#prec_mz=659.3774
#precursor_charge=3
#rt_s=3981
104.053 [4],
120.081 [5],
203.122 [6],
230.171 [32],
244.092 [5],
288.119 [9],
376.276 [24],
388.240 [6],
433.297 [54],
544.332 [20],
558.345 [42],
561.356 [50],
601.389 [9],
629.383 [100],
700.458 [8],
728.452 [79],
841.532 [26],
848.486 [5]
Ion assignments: immonium M 104.053, tag ion 230.171, internal EGG 244.092, internal TEG 288.119, y1 376.276, b2 388.240, y2 433.297, y3-NH3 544.332, b4 558.345, y3 561.356, a5 601.389, b5 629.383, a6 700.458, b6 728.452, b7 841.532, y6 848.486
Proposed sequence: (+229.16)-ASLGAVLTEGGMVQGK(+229.16) (high, 99%)
PTMs: a TMT 6/10/11-plex tag on the N-terminus and a TMT 6/10/11-plex tag on K16 | Theoretical neutral mass: 1975.1178 Da | Error: -3.8 ppm | Explained intensity: 98% | Peptide ends: one end was not made by the enzyme | Residues whose order the peaks leave open: A1-S2, L3-G4, T8-G10, G11-V13

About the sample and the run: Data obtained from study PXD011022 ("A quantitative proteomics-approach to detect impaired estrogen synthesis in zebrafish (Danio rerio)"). Source species: Danio rerio. The sample: material: liver; time: 21 days exposure. Digestion of the proteins employed trypsin. The experiment used Q Exactive as its mass spectrometer.